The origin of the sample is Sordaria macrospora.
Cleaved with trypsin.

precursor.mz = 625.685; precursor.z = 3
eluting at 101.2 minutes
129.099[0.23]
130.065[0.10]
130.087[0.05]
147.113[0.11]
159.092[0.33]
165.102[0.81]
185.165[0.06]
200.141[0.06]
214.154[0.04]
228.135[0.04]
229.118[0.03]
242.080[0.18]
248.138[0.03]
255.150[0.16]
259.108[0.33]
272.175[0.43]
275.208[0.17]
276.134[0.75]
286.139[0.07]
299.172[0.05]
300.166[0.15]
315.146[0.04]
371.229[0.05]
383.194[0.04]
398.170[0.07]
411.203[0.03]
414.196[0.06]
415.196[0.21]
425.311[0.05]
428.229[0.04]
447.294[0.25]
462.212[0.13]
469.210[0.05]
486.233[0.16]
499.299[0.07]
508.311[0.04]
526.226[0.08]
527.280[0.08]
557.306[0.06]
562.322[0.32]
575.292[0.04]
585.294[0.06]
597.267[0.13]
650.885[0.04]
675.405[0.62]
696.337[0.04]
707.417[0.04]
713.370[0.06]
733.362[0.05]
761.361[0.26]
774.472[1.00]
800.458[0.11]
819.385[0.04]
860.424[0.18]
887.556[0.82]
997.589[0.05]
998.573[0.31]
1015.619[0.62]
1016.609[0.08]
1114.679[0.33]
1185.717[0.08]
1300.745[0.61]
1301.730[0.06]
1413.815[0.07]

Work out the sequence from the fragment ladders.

Since the precursor at m/z 625.685 has charge 3+, its neutral mass is 1874.033 Da.

y series, read from the C-terminus, beginning at water plus a proton (19.018):
y1 147.113: +128.095 = K
y2 275.208: +128.095 = K
y4 447.294: +172.086 = a gap (could be A + T, in either order)
y5 562.322: +115.028 = D
y6 675.405: +113.083 = L/I
y7 774.472: +99.067 = V
y8 887.556: +113.084 = L/I
y9 1015.619: +128.063 = Q
y10 1114.679: +99.060 = V
y11 1185.717: +71.038 = A
y12 1300.745: +115.028 = D
y13 1413.815: +113.070 = L/I
The whole peptide (MH+) lies 461.23 above the last y ion, matching a gap, not read here

b ions read from the N-terminal end; the starting point is a proton (1.007):
b2 276.134: +275.127 = a gap (could be F + Q, or K + M(+15.99), in either order)
b3 462.212: +186.078 = W
b4 575.292: +113.080 = L/I
b? 761.361: +186.069 = a gap (could be W, or A + D, or E + G, in either order)
b? 860.424: +99.063 = V

From these steps alone: (275.127 Da)WLDAVQLVLD(172.086 Da)KK. L = Leu or Ile.

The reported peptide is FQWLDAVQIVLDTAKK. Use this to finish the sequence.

- FQ: calculated 275.127, observed 275.127
- TA: calculated 172.085, observed 172.086
The peptide's calculated mass is 1874.030 Da.

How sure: very strong
Ions assigned: 130.087: y1-NH3, 147.113: y1, 159.092: imm. W, 200.141: int. AK, 228.135: int. VQ, 229.118: int. LD, 248.138: a2, 259.108: b2-NH3, 275.208: y2, 276.134: b2, 286.139: int. DAV, 299.172: int. AVQ, 315.146: int. QW, 414.196: int. DAVQ, 415.196: int. WLD, 428.229: int. QWL, 447.294: y4, 462.212: b3, 486.233: int. WLDA, 499.299: y9-H2O++, 508.311: y9++, 562.322: y5, 575.292: b4, 650.885: y12++, 675.405: y6, 707.417: y13++, 733.362: a6, 761.361: b6, 774.472: y7, 800.458: y14++, 860.424: b7, 887.556: y8, 1015.619: y9, 1114.679: y10, 1185.717: y11, 1300.745: y12, 1413.815: y13